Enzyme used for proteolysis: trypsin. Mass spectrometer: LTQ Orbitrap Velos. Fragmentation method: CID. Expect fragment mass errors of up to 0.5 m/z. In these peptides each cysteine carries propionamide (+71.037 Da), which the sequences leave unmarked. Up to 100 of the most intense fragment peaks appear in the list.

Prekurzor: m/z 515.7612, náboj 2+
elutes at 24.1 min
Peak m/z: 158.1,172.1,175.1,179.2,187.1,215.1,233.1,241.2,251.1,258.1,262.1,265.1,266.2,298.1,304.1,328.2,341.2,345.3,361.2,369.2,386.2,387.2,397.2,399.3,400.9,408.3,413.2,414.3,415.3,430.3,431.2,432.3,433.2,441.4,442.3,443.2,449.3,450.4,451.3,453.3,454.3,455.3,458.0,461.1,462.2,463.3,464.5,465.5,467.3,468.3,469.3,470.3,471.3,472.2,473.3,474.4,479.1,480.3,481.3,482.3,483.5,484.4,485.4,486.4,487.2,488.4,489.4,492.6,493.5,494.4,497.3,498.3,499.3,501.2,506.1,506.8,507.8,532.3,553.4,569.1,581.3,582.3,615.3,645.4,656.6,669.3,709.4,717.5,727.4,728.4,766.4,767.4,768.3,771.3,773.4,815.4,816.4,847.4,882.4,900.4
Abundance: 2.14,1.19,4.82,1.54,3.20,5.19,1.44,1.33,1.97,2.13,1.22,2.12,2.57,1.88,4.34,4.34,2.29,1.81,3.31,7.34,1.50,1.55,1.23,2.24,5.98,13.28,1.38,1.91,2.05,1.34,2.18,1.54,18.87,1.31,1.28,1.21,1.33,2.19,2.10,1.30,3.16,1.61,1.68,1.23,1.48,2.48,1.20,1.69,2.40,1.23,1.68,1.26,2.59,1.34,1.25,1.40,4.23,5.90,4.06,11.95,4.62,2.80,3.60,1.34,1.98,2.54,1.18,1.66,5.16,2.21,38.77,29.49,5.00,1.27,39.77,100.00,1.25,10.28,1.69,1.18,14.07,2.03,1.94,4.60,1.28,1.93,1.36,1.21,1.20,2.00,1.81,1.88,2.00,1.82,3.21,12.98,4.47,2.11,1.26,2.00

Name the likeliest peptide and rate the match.
  QEQLVEER	99%

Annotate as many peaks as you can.
ion	m/z
y1-NH3	158.1
y1	175.1
b2	258.1
y2	304.1
b3-NH3	369.2
y3-H2O	415.3
y3	433.2
a4	471.3
b4-NH3	482.3
b4-NH3 13C	483.5
b4	499.3
precursor-H2O^2+	506.8
y4	532.3
b5-NH3	581.3
b5-NH3 13C	582.3
y5	645.4
y6	773.4

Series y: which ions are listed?
y1, y2, y3, y4, y5 and y6.

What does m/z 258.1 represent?
m/z 258.1 is b2: the first 2 residues (QE), charge 1+.

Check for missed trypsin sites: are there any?
Zero missed sites.

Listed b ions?
b2 and b4.